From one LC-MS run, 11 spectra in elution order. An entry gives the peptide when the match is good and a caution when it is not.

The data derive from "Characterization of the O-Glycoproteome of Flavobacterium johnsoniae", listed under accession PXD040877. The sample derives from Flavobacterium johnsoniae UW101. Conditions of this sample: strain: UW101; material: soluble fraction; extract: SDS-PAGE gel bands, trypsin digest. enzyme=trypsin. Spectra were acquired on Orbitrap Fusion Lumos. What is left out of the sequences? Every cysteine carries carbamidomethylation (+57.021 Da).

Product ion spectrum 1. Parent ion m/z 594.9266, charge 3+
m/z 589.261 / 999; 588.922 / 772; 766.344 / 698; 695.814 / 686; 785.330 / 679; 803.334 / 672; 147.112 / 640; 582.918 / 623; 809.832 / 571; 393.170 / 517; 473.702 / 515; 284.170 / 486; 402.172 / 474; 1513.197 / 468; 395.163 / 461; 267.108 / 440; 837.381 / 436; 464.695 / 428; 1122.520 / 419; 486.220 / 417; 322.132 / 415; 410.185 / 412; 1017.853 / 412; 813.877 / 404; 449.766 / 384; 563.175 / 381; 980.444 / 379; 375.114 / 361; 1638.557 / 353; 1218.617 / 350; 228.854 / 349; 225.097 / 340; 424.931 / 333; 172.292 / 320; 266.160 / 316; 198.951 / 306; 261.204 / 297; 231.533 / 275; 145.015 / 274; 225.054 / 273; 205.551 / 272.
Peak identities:
y1	147.112
int. SH	225.097
y2-H2O	266.160
int. HE	267.108
y2	284.170
b6-H2O++	322.132
b8-H2O++	393.170
b4	395.163
b8++	402.172
y7-H2O++	410.185
b9-H2O++	464.695
b9++	473.702
p-H2O+++	588.922
p-H2O+++ isotope	589.261
y6	766.344
b8-H2O	785.330
b8	803.334
b15-H2O++	809.832
y7	837.381
y8	980.444
y10	1122.520
Assignment: EAGHHEAAE(+14.02)ASHEEHK
Match probability: 40%
Close rivals: something else 60%

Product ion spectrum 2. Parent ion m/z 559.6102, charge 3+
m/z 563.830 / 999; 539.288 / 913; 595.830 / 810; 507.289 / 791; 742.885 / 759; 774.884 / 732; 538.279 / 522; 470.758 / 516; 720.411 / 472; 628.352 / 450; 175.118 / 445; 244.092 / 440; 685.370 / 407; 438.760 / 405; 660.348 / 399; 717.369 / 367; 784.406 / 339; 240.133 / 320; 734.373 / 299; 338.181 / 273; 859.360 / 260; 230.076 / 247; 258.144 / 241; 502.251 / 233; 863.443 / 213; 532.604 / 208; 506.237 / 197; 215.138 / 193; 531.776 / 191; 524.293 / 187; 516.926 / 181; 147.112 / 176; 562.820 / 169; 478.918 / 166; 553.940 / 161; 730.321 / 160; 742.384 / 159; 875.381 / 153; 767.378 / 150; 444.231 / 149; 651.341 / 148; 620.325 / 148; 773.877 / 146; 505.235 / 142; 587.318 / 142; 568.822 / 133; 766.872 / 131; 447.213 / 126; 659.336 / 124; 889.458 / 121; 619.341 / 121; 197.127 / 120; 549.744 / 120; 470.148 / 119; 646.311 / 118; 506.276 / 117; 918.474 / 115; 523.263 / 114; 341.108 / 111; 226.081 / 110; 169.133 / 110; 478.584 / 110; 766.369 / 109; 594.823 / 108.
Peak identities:
y1	175.118
b3-H2O	226.081
b3	244.092
b4-NH3	341.108
b8++	447.213
b5-NH3	470.148
y7++	470.758
y11+++	478.584
y11+++ isotope	478.918
y12+++	516.926
y8++	539.288
p-NH3+++	553.940
y9-NH3++	587.318
y9++	595.830
y10-H2O++	651.341
y10++	660.348
y11++	717.369
y12-NH3++	766.369
y12-NH3++ isotope	766.872
y6-NH3	767.378
y12++	774.884
y6	784.406
Assignment: GADNELHRPVM(+31.99)IHR
Match probability: 85%
Close rivals: something else 15%
Intensity explained: 39%; Backbone bonds with an ion: 8 of 13

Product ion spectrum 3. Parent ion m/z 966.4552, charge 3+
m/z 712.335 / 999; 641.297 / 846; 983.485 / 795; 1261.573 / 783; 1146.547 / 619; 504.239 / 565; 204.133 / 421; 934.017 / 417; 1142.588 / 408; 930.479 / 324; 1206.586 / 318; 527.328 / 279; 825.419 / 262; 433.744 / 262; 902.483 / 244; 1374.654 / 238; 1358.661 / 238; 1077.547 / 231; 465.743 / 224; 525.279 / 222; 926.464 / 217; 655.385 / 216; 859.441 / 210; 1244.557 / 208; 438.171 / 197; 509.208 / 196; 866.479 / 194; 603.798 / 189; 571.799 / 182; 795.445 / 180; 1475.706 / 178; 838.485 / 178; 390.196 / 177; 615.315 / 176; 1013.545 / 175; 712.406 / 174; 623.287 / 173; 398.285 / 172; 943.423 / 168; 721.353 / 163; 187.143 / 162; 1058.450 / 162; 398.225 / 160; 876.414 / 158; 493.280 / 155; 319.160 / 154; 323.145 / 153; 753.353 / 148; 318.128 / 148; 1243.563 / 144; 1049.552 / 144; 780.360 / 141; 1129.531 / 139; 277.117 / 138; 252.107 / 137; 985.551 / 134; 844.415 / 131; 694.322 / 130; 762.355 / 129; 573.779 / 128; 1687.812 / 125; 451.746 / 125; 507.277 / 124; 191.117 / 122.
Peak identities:
y2	204.133
int. HN	252.107
int. FE	277.117
int. SET	318.128
y3	319.160
int. AHN	323.145
y4	390.196
int. HNAD	438.171
y5	504.239
y11++	573.779
y6-H2O	623.287
y6	641.297
y7-H2O	694.322
y7	712.335
y8	825.419
y9	926.464
y10	983.485
y11-NH3	1129.531
y11	1146.547
y12-H2O	1243.563
y12-NH3	1244.557
y12	1261.573
y13	1374.654
y14	1475.706
Assignment: VAKIEGAGMAFESETIDYGTIAHNADGK at M+2
Match probability: 90%
Close rivals: -
Intensity explained: 50%; Backbone bonds with an ion: 13 of 27

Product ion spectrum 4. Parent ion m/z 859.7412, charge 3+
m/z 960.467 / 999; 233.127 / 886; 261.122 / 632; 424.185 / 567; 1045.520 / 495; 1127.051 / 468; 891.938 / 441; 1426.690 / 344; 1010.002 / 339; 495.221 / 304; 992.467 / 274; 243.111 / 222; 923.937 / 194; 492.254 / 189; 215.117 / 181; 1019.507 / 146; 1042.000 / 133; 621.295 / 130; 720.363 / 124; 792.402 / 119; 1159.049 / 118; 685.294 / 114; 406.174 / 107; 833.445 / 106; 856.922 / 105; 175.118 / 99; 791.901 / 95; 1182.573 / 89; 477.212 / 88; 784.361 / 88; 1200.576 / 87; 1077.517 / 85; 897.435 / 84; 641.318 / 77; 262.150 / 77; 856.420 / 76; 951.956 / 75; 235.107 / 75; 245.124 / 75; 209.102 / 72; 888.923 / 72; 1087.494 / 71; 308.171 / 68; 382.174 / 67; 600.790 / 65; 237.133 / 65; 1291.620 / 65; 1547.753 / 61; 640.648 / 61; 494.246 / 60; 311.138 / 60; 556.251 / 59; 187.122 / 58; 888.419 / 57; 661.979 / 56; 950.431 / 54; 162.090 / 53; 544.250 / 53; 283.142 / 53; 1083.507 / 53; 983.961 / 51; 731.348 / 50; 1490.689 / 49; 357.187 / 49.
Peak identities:
y1	175.118
int. HA	209.102
a2	233.127
int. YA	235.107
int. VH	237.133
b2-H2O	243.111
y2-NH3	245.124
b2	261.122
y2	262.150
int. FY-CO	283.142
int. AVH	308.171
int. FY	311.138
int. AER	357.187
int. FYA	382.174
b3-H2O	406.174
b3	424.185
b4-H2O	477.212
y4-CH4SO	492.254
int. HAER	494.246
b4	495.221
y4	556.251
y5-CH4SO	621.295
y5	685.294
y6-CH4SO	720.363
b6	731.348
y6	784.361
y7-CH4SO	833.445
y14-CH4SO++	856.420
y14-CH4SO++ isotope	856.922
y14++	888.419
b15-NH3++	888.923
y15-CH4SO++	891.938
y15++	923.937
y16-CH4SO++	960.467
y16-NH3++	983.961
y16++	992.467
y17-CH4SO++	1010.002
y9-CH4SO	1019.507
y17++	1042.000
y18-CH4SO++	1045.520
y18++	1077.517
y9	1083.507
y19-CH4SO++	1127.051
y19++	1159.049
y10-CH4SO	1182.573
y12-CH4SO	1426.690
y12	1490.689
Assignment: (+42.01)-AFYAVHAERPFYGELVEFM(+15.99)SR
Match probability: 85%
Close rivals: something else 15%
Intensity explained: 87%; Backbone bonds with an ion: 13 of 20

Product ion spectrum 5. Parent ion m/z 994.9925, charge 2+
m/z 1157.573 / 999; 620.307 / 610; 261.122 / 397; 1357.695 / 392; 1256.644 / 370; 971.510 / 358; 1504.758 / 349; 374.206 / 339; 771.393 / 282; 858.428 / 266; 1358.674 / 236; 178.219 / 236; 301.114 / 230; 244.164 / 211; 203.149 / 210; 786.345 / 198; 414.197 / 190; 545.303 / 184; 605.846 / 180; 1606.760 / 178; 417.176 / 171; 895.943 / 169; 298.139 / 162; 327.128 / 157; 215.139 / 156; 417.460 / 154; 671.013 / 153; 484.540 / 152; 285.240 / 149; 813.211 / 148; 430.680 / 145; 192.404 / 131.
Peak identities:
y1	203.149
int. GQD	301.114
b4	414.197
y4	545.303
y11-NH3++	620.307
y6	771.393
y7	858.428
y8	971.510
y10	1157.573
y11	1256.644
y12	1357.695
y13	1504.758
Assignment: LGQDAFTVGEISPENIDR(+28.03)
Match probability: 90%
Close rivals: -
Intensity explained: 54%; Backbone bonds with an ion: 10 of 17

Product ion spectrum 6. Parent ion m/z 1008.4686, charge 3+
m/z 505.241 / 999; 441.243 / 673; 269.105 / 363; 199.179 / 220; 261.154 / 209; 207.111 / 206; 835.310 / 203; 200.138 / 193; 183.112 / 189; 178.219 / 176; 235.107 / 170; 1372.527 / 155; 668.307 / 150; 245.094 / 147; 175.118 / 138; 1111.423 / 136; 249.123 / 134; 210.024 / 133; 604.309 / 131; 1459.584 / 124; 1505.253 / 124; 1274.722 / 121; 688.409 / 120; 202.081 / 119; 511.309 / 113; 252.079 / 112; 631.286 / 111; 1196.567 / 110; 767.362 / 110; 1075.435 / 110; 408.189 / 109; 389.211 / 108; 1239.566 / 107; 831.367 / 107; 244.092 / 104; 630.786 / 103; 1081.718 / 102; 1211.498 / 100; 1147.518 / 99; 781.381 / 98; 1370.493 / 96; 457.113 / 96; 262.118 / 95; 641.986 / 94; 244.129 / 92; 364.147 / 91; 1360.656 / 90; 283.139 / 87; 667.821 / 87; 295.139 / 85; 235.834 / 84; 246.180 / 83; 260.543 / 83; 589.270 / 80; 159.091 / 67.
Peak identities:
y2-NH3	244.129
y2	261.154
b2	269.105
y3	408.189
y4-CH4SO	441.243
y4	505.241
y5-CH4SO	604.309
b11++	630.786
b11++ isotope	631.286
y5	668.307
y6	831.367
y8	1075.435
Assignment: MHKEEGLSFSNVITFNLDEYYPM(+15.99)NK at M+1
Match probability: 85%
Close rivals: something else 15%
Intensity explained: 38%; Backbone bonds with an ion: 8 of 24

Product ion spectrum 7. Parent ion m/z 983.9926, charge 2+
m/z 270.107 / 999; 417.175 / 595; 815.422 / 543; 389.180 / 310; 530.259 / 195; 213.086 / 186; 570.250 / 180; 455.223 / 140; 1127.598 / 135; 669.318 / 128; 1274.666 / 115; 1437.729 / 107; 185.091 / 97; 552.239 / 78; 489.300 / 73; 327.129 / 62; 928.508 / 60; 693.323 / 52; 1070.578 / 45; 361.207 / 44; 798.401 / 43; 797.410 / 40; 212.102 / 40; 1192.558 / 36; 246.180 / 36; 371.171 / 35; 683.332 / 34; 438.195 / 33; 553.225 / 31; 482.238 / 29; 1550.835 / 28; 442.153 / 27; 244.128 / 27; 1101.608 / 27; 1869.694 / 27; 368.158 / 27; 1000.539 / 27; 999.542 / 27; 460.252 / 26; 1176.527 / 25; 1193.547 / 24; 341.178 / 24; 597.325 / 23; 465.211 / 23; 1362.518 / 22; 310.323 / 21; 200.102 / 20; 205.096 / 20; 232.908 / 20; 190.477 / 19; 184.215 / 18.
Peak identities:
a2	185.091
int. GAA	200.102
int. GF	205.096
int. PN	212.102
b2	213.086
int. DK	244.128
y2	246.180
b3	270.107
int. PND	327.129
y3	361.207
int. YFG	368.158
a4	389.180
b4	417.175
int. PNDK	455.223
y4	489.300
b5	530.259
int. PNDKD	570.250
int. PNDKDV	669.318
b6	693.323
y7-H2O	797.410
y7-NH3	798.401
y7	815.422
y8	928.508
y9	999.542
y9 isotope	1000.539
y10	1070.578
y11	1127.598
y12	1274.666
y13	1437.729
Assignment: (+26.02)-DAGFIYFGAALPNDKDVK
Match probability: 90%
Close rivals: -
Intensity explained: 87%; Backbone bonds with an ion: 13 of 17

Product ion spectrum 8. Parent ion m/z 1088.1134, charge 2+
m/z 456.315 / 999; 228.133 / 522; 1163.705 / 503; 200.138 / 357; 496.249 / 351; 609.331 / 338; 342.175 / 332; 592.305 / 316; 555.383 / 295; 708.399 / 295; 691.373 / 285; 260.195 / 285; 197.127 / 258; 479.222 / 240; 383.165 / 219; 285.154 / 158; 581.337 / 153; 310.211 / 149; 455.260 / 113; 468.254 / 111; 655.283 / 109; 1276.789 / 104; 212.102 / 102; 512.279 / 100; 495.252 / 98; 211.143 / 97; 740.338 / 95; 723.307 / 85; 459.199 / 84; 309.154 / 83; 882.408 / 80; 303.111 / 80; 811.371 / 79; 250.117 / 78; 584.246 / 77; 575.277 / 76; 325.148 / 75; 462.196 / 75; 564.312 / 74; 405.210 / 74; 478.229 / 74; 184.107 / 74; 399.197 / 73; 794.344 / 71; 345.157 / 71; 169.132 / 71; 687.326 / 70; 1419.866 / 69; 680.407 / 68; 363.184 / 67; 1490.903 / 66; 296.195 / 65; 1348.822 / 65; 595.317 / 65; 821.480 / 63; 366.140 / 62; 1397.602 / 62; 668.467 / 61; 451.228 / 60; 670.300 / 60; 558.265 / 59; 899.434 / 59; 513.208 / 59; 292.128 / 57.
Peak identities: no assignments
Assignment: unknown

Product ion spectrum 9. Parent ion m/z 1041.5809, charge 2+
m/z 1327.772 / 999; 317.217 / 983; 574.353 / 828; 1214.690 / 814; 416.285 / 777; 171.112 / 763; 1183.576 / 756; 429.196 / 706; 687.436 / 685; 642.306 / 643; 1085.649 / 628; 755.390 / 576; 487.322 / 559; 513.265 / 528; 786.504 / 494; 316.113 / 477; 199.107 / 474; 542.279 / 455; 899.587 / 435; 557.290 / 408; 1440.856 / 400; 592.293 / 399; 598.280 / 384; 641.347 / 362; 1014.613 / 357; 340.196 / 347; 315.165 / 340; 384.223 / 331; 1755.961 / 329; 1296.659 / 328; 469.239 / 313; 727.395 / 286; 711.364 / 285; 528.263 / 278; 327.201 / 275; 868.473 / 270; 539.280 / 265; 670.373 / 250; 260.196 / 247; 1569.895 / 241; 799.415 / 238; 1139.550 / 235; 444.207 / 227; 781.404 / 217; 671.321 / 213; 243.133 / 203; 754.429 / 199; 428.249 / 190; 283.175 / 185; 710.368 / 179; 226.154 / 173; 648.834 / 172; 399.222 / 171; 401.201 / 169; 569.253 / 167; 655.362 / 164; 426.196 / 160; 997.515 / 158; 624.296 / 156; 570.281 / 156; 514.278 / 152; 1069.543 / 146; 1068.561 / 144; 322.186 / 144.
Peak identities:
a2	171.112
b2	199.107
int. EI	243.133
y2	260.196
int. KGE	315.165
int. GEE	316.113
y3	317.217
b3	327.201
b4	384.223
int. ADIV	399.222
y4	416.285
int. GEEI	429.196
int. KGEE	444.207
y5	487.322
b5	513.265
y6	574.353
b11++	592.293
b6-H2O	624.296
b6	642.306
b12++	648.834
y7	687.436
a7	727.395
b7	755.390
y8	786.504
b8	868.473
y9	899.587
b9	997.515
y10	1014.613
b10	1068.561
y11	1085.649
b11	1183.576
y12	1214.690
b12	1296.659
y13	1327.772
y14	1440.856
y15	1569.895
y17	1755.961
Assignment: (+26.02)-TAKGEEILEADIVLSAVGIK
Match probability: 85%
Close rivals: something else 15%
Intensity explained: 73%; Backbone bonds with an ion: 17 of 19

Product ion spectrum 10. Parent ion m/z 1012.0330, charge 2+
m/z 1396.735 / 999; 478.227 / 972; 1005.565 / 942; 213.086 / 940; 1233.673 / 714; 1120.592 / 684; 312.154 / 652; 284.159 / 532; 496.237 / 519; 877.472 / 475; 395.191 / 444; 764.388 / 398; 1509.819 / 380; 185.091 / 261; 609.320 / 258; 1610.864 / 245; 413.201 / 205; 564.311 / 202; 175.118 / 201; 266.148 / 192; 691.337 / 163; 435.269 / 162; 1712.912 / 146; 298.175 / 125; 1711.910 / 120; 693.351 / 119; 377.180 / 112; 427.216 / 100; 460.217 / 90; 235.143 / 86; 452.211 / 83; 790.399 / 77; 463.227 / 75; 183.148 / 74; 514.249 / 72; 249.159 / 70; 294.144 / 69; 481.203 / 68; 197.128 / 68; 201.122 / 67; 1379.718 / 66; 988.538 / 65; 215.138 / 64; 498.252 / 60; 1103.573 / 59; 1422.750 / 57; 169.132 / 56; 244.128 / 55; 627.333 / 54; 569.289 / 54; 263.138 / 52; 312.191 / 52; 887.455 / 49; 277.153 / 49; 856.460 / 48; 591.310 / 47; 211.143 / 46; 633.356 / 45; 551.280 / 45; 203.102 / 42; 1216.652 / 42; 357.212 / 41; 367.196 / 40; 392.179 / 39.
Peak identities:
y1	175.118
a2	185.091
int. TL-H2O	197.128
int. VT	201.122
int. TT	203.102
b2	213.086
int. TL	215.138
int. DK	244.128
int. LY-CO	249.159
int. LY	277.153
a3	284.159
b3-H2O	294.144
b3	312.154
int. LDK	357.212
int. YLD	392.179
b4-H2O	395.191
b4	413.201
y3	435.269
b5-H2O	496.237
b5	514.249
y4	564.311
b6-H2O	609.320
b6	627.333
y5	693.351
y6	764.388
b7	790.399
y14++	856.460
y7	877.472
y8-NH3	988.538
y8	1005.565
y9-NH3	1103.573
y9	1120.592
y10-NH3	1216.652
y10	1233.673
y11-NH3	1379.718
y11	1396.735
y12	1509.819
y13	1610.864
y14	1711.910
y14 isotope	1712.912
Assignment: (+26.02)-EGVTTLYLDKLAEEFIR
Match probability: 90%
Close rivals: -
Intensity explained: 80%; Backbone bonds with an ion: 14 of 16

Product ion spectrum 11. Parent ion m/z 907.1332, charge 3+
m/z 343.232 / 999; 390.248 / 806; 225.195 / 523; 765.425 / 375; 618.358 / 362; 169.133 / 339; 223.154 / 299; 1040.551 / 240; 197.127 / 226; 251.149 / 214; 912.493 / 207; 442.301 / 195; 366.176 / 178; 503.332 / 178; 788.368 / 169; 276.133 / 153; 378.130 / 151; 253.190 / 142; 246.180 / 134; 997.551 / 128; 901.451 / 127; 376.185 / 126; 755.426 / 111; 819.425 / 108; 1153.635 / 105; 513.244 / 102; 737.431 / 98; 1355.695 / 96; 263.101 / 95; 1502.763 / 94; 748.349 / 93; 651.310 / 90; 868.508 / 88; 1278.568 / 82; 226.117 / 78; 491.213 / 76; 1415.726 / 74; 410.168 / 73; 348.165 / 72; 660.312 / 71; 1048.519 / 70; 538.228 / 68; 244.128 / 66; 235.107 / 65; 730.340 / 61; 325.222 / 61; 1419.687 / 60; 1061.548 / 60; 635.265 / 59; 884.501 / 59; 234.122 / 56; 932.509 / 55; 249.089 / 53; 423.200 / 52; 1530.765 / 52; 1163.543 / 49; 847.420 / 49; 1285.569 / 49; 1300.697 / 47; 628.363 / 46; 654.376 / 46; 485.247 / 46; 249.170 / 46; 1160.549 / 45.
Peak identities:
int. VP-CO	169.133
int. VP	197.127
int. LH-CO	223.154
a2	225.195
int. DF-CO	235.107
int. DK	244.128
y2	246.180
int. TM(+15.99)	249.089
int. LH	251.149
b2	253.190
int. DF	263.101
int. FQ	276.133
y3-H2O	325.222
y3	343.232
int. HID	366.176
int. IDF	376.185
int. FDD	378.130
b3	390.248
int. DFF	410.168
int. FFQ	423.200
y4	442.301
int. LFDD	491.213
b4	503.332
int. HIDF	513.244
int. DFFQ	538.228
b5	618.358
y6-CH4SO	654.376
a6	737.431
y7-CH4SO	755.426
b6	765.425
y7	819.425
y8-CH4SO	868.508
a7	884.501
b7	912.493
y8	932.509
y9-CH4SO	997.551
b8	1040.551
y9	1061.548
b9	1153.635
b10	1300.697
y12-CH4SO	1355.695
b11	1415.726
y12	1419.687
a12	1502.763
b12	1530.765
Assignment: (+26.02)-ILHIDFFQLFDDKEITM(+15.99)EVPVK
Match probability: 90%
Close rivals: -
Intensity explained: 85%; Backbone bonds with an ion: 17 of 21